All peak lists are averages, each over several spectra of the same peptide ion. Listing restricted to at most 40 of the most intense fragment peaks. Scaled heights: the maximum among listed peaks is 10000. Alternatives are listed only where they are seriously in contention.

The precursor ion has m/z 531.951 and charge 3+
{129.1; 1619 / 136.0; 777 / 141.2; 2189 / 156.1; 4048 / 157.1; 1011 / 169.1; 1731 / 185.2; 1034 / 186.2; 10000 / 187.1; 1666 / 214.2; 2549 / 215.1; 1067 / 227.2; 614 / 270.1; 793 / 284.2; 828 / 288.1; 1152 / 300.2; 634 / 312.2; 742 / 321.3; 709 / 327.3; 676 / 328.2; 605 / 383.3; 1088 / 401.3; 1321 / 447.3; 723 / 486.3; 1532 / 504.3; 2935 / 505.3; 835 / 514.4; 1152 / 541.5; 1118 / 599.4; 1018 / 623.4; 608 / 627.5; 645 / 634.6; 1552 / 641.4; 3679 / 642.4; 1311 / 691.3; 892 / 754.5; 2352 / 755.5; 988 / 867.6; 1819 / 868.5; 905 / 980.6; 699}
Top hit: NVIADTLLLHGYGAH (very strong)
Modified residues: none
Elemental formula: C72H112N20O21
Monoisotopic mass: 1592.8311 Da
Share of listed intensity explained: 68%
Stretches of unproven order: N1-V2, A4-D5
Annotated peaks: Imm-Y 136.0, y1 156.1, a2 186.2, b2 214.2, y2 227.2, y3 284.2, y6^2 321.3, b3 327.3, y4 447.3, y5-H2O 486.3, y5 504.3, y5+i 505.3, y10^2 541.5, y6-H2O 623.4, y12^2 634.6, y6 641.4, y6+i 642.4, y13^2 691.3, y7 754.5, y7+i 755.5, y8 867.6, y8+i 868.5, y9 980.6

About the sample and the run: The sample derives from Zea mays. For these spectra the fragmentation method was HCD. Fragment tolerance: 0.5 m/z.